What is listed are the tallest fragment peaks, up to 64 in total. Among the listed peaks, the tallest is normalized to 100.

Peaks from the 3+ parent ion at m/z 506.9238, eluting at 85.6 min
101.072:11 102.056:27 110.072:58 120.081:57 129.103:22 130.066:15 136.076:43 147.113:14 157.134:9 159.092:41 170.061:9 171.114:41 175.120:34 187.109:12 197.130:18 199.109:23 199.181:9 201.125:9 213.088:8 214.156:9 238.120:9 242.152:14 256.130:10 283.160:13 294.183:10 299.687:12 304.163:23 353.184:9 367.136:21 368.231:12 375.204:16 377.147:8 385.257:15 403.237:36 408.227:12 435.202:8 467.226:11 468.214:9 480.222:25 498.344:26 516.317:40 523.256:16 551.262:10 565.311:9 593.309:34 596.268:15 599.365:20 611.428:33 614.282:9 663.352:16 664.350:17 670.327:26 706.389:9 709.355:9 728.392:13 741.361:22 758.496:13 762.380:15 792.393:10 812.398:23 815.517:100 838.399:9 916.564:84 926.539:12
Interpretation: QLQDELEM[Oxidation]LVER
Confidence: secure
Also possible: n/a
Error: +6.6 ppm
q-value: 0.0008
From protein: 26S proteasome non-ATPase regulatory subunit 2 (PSMD2, Q13200)
Position in protein: 51-62
Precursor neutral mass: 1517.750 Da
Order taken from the database: Q1-L2, Q3-E5
Labelled peaks: 175.120 = y1 +R | 304.163 = y2 +E | 403.237 = y3 +V | 516.317 = y4 +L | 663.352 = y5 +M[Oxidation] | 792.393 = y6 +E | 242.152 = b2 +QL | 614.282 = b5 +QDE | 353.184 = b3-NH3 | 467.226 = b4-H2O | 468.214 = b4-NH3 | 596.268 = b5-H2O | 709.355 = b6-H2O | 838.399 = b7-H2O | 101.072 = a1 | 214.156 = a2 | 102.056 = immonium E
Another precursor seems to contribute: GGHDIILAAFDNFK (3+), giving 147.113 = y1 | 294.183 = y2 | 367.136 = b4 | 408.227 = y3 | 480.222 = b5 | 523.256 = y4 | 593.309 = b6 | 670.327 = y5 | 706.389 = b7 | 741.361 = y6 | 812.398 = y7

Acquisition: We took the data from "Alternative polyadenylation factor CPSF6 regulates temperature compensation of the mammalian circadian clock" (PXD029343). The biological material was derived from Homo sapiens. Experimental condition: strain: U-2 OS; material: cells. Proteins were cut into peptides with trypsin. Which instrument and fragmentation? Q Exactive HF and HCD.